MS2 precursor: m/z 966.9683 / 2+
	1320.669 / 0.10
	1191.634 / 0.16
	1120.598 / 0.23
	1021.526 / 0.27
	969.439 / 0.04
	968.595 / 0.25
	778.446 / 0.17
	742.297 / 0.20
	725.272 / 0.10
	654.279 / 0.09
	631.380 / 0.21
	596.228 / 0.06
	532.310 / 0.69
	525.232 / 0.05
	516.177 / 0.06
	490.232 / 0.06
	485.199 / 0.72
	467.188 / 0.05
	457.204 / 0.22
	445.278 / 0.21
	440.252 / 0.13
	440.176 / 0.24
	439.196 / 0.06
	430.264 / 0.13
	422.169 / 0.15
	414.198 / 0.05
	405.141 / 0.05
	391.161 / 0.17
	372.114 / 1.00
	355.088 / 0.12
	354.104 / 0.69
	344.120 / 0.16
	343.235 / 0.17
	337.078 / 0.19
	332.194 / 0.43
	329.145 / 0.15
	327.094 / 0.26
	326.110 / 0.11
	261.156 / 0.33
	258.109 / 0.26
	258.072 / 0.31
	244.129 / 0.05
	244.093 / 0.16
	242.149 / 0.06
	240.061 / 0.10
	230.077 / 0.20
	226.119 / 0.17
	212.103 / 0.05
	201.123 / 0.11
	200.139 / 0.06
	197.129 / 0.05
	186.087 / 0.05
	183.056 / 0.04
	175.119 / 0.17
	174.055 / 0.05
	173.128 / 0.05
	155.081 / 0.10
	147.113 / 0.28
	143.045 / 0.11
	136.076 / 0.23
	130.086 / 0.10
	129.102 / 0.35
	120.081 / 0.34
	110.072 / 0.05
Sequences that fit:
* [Formyl]-NDNIQEAVNEFVSLANK	0.70
* other	0.30
Measured neutral mass: 1931.922 Da
Peaks accounted for: 120.081 imm(F); 129.102 y1-H2O; 130.086 y1-NH3; 143.045 b1; 147.113 y1; 173.128 int SL-CO; 186.087 int AN; 201.123 int SL; 230.077 a2; 240.061 b2-H2O; 242.149 int IQ; 244.093 int NE; 244.129 y2-NH3; 258.072 b2; 258.109 int QE; 261.156 y2; 329.145 int QEA; 332.194 y3; 344.120 a3; 354.104 b3-H2O; 355.088 b3-NH3; 372.114 b3; 391.161 int NEF; 414.198 int EAVN; 445.278 y4; 457.204 a4; 467.188 b4-H2O; 485.199 b4; 490.232 int VNEF; 532.310 y5; 596.228 b5-NH3; 631.380 y6; 725.272 b6-NH3; 742.297 b6; 778.446 y7; 1021.526 y9; 1120.598 y10; 1191.634 y11; 1320.669 y12

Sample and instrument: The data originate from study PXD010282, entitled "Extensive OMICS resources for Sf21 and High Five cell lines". Species listed for the study: Spodoptera frugiperda and Trichoplusia ni. Recorded for this sample: strain: Sf21; material: cells; extract: tryptic peptides, high pH reversed-phase prefractionated; method: MaxQuant Andromeda peak list, HCD FTMS. Proteolytic enzyme: trypsin. The software merged each recognised isotope cluster into one peak at charge 1.